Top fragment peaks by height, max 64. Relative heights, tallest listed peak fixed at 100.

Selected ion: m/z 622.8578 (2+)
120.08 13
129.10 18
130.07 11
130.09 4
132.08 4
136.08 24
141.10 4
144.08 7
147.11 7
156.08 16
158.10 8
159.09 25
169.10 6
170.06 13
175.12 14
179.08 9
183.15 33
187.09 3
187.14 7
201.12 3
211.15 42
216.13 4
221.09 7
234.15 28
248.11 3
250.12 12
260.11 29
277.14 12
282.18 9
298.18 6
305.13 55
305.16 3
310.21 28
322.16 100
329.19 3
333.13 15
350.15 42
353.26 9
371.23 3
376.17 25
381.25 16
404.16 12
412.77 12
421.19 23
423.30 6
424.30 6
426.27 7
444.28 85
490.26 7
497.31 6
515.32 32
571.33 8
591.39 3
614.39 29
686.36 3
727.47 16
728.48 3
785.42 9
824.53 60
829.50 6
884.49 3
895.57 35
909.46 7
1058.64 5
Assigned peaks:
y1 +K: 147.11
y2 +S: 234.15
y4 +PI: 444.28
y5 +A: 515.32
y6 +V: 614.39
y7 +L: 727.47
y8 +P: 824.53
y8++: 412.77
y9 +A: 895.57
b2 +WY: 350.15
b3 +A: 421.19
y1-H2O: 129.10
y1-NH3: 130.09
y2-H2O: 216.13
y4-H2O: 426.27
y5-H2O: 497.31
a2: 322.16
AP-CO internal: 141.10
AP internal: 169.10
PL-CO internal: 183.15
IS internal: 201.12
PL internal: 211.15
APL internal: 282.18
PIS internal: 298.18
PLV internal: 310.21
APLV internal: 381.25
PLVAPI internal: 591.39
Y immonium: 136.08
W immonium: 159.09
Suggested sequence: WYAPLVAPISK, probability 0.99
Formula: C62H93N13O14
Theoretical neutral mass: 1243.6965 Da
Mass error: +3.7 ppm
Bond coverage: 8 of 10
From protein: N-acetylgalactosaminyltransferase 7 (GALNT7, Q86SF2)
Protein positions: 310-320
Order not fixed by the main ion series: W1-Y2, P8-I9

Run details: The sample was sourced from Homo sapiens. Peptide fragmentation: HCD.